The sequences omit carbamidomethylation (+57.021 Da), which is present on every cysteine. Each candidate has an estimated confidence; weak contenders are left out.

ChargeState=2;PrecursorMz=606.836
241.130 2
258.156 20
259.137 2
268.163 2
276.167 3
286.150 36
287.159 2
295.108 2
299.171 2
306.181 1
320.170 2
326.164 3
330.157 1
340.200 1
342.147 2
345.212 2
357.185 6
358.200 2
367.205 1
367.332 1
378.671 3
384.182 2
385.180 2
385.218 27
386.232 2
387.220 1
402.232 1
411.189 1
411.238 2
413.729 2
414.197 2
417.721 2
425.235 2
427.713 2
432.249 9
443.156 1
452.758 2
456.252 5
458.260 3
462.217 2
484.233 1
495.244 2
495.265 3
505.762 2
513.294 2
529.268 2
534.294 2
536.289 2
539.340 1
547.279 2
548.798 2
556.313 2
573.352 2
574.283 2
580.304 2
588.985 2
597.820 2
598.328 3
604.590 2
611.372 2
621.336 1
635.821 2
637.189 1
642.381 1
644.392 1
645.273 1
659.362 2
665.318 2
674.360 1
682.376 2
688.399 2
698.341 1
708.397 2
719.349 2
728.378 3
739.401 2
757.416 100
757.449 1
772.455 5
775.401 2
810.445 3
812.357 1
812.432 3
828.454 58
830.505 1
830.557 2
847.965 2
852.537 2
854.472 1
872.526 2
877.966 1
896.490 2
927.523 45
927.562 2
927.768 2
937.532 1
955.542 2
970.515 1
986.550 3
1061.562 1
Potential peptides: {"VWVAPLDSVAR": "99%"}
Chemical formula: C56H89N15O15
Theoretical neutral mass: 1211.6663 Da
Bonds covered: 5 of 10
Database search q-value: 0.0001
Precursor neutral mass: 1211.657 Da
Stretches of unproven order: V1-W2, P5-L6, S8-R11
Peaks accounted for:
757.416,y7
828.454,y8
927.523,y9
286.150,b2
385.218,b3
258.156,a2
432.249,y4
357.185,internal-WVA
456.252,b4
598.328,precursor-NH3(2+)
810.445,y8-H2O
548.798,y10-NH3(2+)
547.279,y5
739.401,y7-H2O
529.268,y5-H2O
268.163,internal-VAP
597.820,precursor-H2O(2+)
367.205,b3-H2O

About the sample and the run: Cleavage enzyme: trypsin.